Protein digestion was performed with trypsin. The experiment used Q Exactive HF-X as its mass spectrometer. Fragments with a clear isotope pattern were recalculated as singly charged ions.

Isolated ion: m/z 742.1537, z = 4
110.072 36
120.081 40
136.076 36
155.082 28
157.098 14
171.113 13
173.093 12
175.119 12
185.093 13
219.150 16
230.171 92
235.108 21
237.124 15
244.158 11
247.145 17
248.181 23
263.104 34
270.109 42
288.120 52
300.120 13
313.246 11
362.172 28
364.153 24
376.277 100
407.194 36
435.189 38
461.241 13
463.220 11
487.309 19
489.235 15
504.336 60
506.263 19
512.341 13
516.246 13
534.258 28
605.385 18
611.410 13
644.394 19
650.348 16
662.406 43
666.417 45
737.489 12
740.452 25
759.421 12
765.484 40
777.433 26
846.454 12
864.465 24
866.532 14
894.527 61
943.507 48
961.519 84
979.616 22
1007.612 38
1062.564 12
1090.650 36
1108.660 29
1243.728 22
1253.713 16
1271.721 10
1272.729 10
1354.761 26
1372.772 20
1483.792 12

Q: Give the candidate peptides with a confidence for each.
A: ATDFVVPGPGK[+229.1629]VEITYTPSDGTQK[+229.1629]
Confidence: 0.99

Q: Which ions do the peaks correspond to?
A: 376.277 y1 | 504.336 y2 | 605.385 y3 | 662.406 y4 | 777.433 y5 | 864.465 y6 | 961.519 y7 | 1062.564 y8 | 173.093 b2 | 288.120 b3 | 435.189 b4 | 534.258 b5 | 487.309 y2-NH3 | 244.158 y2-NH3^2 | 644.394 y4-H2O | 759.421 y5-H2O | 846.454 y6-H2O | 943.507 y7-H2O | 155.082 b2-H2O | 270.109 b3-H2O | 516.246 b5-H2O | 407.194 a4 | 506.263 a5 | 157.098 PS-CO internal | 185.093 PS internal | 219.150 FV-CO internal | 235.108 DF-CO internal | 247.145 FV internal | 263.104 DF internal | 300.120 PSD internal | 362.172 DFV internal | 364.153 TDF internal | 461.241 DFVV internal | 463.220 TDFV internal | 512.341 PGK[+229.1629] internal | 611.410 PGK[+229.1629]V internal | 666.417 PGPGK[+229.1629] internal | 740.452 PGK[+229.1629]VE internal | 765.484 PGPGK[+229.1629]V internal | 120.081 F immonium | 136.076 Y immonium | 230.171 intact tag

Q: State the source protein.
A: Isocitrate dehydrogenase [NADP] cytoplasmic (IDH1, O75874), residues 141 to 164.